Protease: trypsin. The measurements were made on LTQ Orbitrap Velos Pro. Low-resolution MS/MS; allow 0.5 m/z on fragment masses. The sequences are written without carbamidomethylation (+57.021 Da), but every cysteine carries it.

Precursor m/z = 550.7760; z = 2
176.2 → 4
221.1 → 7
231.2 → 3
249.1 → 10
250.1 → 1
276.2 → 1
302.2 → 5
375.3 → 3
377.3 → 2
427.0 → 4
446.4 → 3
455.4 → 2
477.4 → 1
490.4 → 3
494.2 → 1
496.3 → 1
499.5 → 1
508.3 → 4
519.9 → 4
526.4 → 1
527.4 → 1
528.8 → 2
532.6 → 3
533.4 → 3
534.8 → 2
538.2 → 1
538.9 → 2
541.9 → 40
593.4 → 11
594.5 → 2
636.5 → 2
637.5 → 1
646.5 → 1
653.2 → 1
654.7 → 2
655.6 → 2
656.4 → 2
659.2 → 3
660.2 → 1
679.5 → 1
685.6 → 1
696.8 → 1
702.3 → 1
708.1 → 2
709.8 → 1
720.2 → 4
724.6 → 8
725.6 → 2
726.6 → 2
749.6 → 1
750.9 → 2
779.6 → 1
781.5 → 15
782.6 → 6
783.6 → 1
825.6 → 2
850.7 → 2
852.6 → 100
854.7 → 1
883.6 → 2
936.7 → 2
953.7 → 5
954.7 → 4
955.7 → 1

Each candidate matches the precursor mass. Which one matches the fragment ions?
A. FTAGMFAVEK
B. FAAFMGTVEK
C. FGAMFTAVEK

Best fit: A

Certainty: 0.99
Labelled peaks: 221.1 a2; 231.2 b2-H2O; 249.1 b2; 302.2 b3-H2O; 375.3 y3; 427.0 y8 2+; 446.4 y4; 490.4 b5-H2O; 508.3 b5; 541.9 p-H2O 2+; 593.4 y5; 594.5 y5 13C; 724.6 y6; 725.6 y6 13C; 781.5 y7; 782.6 y7 13C; 825.6 b8; 852.6 y8; 953.7 y9